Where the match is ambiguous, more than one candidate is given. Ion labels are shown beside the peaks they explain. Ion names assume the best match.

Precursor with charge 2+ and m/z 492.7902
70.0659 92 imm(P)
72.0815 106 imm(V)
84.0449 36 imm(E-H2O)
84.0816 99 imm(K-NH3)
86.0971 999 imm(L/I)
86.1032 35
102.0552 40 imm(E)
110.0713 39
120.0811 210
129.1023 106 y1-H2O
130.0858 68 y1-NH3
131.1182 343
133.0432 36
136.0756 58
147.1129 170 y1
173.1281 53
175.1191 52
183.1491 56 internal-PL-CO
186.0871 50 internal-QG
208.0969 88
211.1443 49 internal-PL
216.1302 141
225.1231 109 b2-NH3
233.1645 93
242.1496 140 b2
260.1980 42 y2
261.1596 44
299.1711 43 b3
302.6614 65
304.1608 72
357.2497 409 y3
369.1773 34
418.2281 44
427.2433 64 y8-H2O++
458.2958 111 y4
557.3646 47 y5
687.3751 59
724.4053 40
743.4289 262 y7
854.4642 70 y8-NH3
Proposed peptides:
1) LQGEVTPLK [0.99]
PTMs: none
Explained intensity: 68%
Cleavages seen: 7 of 8
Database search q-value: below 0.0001
Precursor neutral mass: 983.566 Da

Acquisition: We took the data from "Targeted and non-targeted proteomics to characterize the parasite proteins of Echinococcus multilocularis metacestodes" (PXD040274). Species of origin: Echinococcus multilocularis. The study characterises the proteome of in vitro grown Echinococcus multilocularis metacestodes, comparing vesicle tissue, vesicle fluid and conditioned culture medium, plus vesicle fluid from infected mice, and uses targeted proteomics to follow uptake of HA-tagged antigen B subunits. Conditions of this sample: material: metacestode vesicle tissue; method: nanoLC C18, Q Exactive, data-dependent label-free. Proteins were subjected to digestion with trypsin. These are HCD spectra.